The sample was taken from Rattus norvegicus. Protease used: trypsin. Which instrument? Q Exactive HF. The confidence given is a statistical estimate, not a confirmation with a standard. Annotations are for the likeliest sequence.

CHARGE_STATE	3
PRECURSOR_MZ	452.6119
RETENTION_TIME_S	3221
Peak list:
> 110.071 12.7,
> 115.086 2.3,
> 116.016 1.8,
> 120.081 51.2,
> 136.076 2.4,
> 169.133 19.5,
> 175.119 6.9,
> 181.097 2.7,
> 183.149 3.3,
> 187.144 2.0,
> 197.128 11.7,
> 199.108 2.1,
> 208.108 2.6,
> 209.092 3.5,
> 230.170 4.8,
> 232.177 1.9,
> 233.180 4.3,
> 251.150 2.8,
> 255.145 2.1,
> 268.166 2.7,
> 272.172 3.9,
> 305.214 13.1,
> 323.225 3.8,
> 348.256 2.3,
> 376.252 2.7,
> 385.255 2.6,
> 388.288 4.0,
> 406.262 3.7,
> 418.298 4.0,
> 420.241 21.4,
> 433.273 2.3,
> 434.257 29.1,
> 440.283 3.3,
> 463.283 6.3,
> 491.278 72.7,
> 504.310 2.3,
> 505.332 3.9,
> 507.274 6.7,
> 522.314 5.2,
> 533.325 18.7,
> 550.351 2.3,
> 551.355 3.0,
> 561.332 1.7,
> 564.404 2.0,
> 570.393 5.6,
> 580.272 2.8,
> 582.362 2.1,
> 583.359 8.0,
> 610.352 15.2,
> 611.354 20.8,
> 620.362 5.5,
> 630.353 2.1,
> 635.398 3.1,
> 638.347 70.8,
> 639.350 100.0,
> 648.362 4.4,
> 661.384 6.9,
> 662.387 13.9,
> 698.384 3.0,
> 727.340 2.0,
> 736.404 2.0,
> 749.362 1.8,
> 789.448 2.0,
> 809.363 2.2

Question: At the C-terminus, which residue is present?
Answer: It is lysine (K).

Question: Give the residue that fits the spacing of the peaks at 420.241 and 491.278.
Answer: Delta = 71.037; match: alanine (A) (residue mass 71.037).

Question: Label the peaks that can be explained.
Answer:
ion	m/z
y2 +LK(tmtpro)	564.404
b1 +(tmtpro)-D	420.241
b2 +A	491.278
b4 +VA	661.384
a2	463.283
tag ion	305.214

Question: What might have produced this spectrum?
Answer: (tmtpro)-DAVAMLK(tmtpro)
Confidence in the match: fairly high
Lower-ranked matches: none close